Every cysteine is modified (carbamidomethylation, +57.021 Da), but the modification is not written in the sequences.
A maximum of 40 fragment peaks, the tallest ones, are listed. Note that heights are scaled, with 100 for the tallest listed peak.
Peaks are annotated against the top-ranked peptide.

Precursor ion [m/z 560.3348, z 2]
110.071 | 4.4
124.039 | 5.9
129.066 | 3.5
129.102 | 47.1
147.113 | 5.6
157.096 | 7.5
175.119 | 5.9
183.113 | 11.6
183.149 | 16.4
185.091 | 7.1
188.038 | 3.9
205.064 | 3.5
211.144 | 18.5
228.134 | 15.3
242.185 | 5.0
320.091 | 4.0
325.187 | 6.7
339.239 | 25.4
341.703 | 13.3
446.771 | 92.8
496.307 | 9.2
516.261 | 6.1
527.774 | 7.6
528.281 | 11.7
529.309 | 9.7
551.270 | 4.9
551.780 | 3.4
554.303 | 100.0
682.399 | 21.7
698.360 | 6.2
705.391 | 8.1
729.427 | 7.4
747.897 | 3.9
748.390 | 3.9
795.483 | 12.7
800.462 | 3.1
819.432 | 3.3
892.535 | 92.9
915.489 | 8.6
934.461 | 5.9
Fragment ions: y1 +R (175.12), y5 (554.30), y6 +K (682.40), y6^2 (341.70), y7 +L (795.48), y8 +P (892.54), y8^2 (446.77), y9^2 +V (496.31), b2 +GA (129.07), b3 +V (228.13), b4 +P (325.19), internal-PL-CO (183.15), internal-PL (211.14), internal-LK (242.19), internal-PLK (339.24)
Rank 1: GAVPLKPGQPR - near certain
Formula: C50H86N16O13
Calculated mass: 1118.6560 Da
Explained intensity: 69%
Cleavages seen: 6 of 10
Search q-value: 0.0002
Observed mass: 1118.655 Da
Residues the ladder does not order: G1-A2, P7-P10

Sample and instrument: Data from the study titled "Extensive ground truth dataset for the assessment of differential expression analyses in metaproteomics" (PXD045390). The protease here was trypsin. The instrument was Orbitrap Exploris 480, and the fragmentation method was HCD.